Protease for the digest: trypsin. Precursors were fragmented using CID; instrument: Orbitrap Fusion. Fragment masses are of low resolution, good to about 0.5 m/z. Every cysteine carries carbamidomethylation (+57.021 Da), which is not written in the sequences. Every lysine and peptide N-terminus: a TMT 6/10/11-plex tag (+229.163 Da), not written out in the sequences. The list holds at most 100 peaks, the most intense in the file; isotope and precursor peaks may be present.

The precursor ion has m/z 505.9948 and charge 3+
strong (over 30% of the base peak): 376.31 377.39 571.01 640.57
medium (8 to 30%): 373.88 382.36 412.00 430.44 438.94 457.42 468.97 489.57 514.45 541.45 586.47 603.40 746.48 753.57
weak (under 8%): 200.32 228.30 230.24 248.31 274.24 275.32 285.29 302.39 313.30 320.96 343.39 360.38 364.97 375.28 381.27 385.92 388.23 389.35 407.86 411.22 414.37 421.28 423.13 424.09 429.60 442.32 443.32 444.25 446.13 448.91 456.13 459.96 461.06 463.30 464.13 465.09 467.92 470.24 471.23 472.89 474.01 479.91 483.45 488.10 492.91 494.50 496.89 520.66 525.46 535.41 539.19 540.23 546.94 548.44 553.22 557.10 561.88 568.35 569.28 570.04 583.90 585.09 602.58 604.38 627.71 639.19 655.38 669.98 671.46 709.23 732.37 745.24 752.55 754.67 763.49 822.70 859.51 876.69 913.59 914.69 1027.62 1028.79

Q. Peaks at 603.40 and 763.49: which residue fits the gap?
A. The step is 160.09; cysteine (C) with carbamidomethylation has residue mass 160.03 and matches it.

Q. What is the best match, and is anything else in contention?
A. LVVVLCNLK
Est. probability: 99%

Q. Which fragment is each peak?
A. 571.01 -> b8^2+, 376.31 -> y1, 640.57 -> b4, 753.57 -> b5, 457.42 -> b6^2+, 382.36 -> y4^2+, 489.57 -> y2, 603.40 -> y3, 438.94 -> y5^2+, 746.48 -> y4-NH3, 586.47 -> y3-NH3, 514.45 -> b7^2+, 541.45 -> b3, 763.49 -> y4, 754.67 -> b5 iso1, 320.96 -> b4^2+, 604.38 -> y3 iso1, 302.39 -> y3^2+, 913.59 -> b6, 1027.62 -> b7, 1028.79 -> b7 iso1, 914.69 -> b6 iso1

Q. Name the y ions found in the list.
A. y1, y2, y3, y4 and y5.